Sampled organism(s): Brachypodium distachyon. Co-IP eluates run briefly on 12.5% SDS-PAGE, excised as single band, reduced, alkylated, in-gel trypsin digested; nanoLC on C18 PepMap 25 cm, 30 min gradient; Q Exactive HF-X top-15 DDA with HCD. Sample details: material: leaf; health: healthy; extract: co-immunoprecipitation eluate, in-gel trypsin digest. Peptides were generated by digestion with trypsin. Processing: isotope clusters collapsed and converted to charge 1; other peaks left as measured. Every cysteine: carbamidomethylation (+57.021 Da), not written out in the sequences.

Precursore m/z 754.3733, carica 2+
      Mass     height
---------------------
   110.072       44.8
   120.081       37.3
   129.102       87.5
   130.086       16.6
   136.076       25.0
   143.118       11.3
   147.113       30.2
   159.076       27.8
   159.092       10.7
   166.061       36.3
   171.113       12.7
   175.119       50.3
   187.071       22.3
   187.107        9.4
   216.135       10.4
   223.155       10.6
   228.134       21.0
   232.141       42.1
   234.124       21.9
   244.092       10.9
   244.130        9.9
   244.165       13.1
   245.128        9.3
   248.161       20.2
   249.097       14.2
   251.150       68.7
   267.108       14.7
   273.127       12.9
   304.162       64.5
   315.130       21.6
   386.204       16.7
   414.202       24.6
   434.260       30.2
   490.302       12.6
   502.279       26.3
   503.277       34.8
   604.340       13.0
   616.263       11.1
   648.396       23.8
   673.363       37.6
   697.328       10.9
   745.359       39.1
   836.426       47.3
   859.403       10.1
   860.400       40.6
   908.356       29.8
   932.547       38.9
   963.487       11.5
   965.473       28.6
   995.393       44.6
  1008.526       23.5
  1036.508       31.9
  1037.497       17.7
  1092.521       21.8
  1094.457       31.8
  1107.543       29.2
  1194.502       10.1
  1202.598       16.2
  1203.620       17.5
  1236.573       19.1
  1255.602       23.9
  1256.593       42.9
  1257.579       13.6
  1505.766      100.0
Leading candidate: TGIEAAEYGAEIQR
Probability: 99%
Formula: C64H102N18O24
Theoretical neutral mass: 1506.7314 Da
Precursor mass error: +0.4 ppm
Intensity explained: 17%
Cleavages seen: 7 of 13
Organism: Brachypodium distachyon
Neutral mass: 1506.732 Da
Assignments: immonium Y at 136.08, b2 at 159.08, y1 at 175.12, a3 at 244.17, y6 at 673.36, y7 at 836.43, y8 at 965.47, y9 at 1036.51, y10 at 1107.54